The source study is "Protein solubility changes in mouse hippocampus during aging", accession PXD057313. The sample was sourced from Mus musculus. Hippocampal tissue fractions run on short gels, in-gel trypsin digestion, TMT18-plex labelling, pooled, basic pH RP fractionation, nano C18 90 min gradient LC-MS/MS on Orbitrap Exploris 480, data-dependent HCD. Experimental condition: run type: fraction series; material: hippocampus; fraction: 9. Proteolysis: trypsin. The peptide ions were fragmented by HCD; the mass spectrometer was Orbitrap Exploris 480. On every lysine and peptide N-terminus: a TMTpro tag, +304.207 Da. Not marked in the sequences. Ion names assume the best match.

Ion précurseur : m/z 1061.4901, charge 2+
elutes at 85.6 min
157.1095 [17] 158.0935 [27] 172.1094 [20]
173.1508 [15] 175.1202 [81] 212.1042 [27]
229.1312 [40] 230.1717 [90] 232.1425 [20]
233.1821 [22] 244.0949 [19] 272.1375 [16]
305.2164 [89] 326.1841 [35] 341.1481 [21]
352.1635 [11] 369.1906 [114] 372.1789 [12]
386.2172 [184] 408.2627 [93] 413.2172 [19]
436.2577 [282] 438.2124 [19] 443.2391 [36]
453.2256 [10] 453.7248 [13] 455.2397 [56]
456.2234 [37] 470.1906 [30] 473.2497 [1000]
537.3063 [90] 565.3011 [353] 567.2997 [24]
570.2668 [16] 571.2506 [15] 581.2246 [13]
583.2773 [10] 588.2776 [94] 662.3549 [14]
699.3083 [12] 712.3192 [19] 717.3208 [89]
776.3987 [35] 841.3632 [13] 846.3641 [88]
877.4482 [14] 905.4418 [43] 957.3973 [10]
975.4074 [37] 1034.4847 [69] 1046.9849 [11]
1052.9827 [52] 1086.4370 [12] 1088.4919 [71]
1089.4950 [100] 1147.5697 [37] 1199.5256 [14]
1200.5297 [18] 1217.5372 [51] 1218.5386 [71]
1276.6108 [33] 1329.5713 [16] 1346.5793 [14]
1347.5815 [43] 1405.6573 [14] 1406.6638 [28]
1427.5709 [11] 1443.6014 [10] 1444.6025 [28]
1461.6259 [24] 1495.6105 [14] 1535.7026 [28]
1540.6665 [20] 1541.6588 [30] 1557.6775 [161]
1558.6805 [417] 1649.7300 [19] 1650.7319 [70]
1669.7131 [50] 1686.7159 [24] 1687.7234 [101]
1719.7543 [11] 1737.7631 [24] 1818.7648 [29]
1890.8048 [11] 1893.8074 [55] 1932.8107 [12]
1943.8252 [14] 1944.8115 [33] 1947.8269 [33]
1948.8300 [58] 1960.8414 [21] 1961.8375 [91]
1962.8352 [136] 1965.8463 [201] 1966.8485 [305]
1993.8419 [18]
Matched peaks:
ion	m/z
y1	175.1202
y2	232.1425
y4	386.2172
y5	473.2497
y6	588.2776
y7	717.3208
y8	846.3641
y9	975.4074
y10	1088.4919
y11	1217.5372
y12	1346.5793
y14	1557.6775
y15	1686.7159
b1	436.2577
b2	565.3011
b3	662.3549
b4	776.3987
b5	905.4418
b6	1034.4847
b7	1147.5697
b8	1276.6108
b9	1405.6573
b11	1649.7300
y1-H2O	157.1095
y1-NH3	158.0935
y3-NH3	272.1375
y4-NH3	369.1906
y5-H2O	455.2397
y5-NH3	456.2234
y6-H2O	570.2668
y6-NH3	571.2506
y7-H2O	699.3083
y9-H2O	957.3973
y11-H2O	1199.5256
y13-NH3	1443.6014
a1	408.2627
a2	537.3063
a5	877.4482
p-NH3^2	1052.9827
int(PN)	212.1042
int(NE)	244.0949
int(EPN)	341.1481
int(EEL)	372.1789
int(EPNE)	470.1906
int(PNEEL)	583.2773
int(PNEELE)	712.3192
tag ion	305.2164
y11-H2O iso1	1200.5297
y11 iso1	1218.5386
Best match: MEPNEELEEEDSPGGR
Chance of being right: 99%
Formula: C80[13C]7H137N21[15N]2O36S | Calculated mass: 2120.9493 Da | Error: +7.7 ppm | Intensity explained: 60% | Source protein: UPF0696 protein C11orf68 homolog (Bles03, Q8VD62) | Residues: 48-63 | Taxon: Mus musculus | Residues whose order the peaks leave open: P13-G14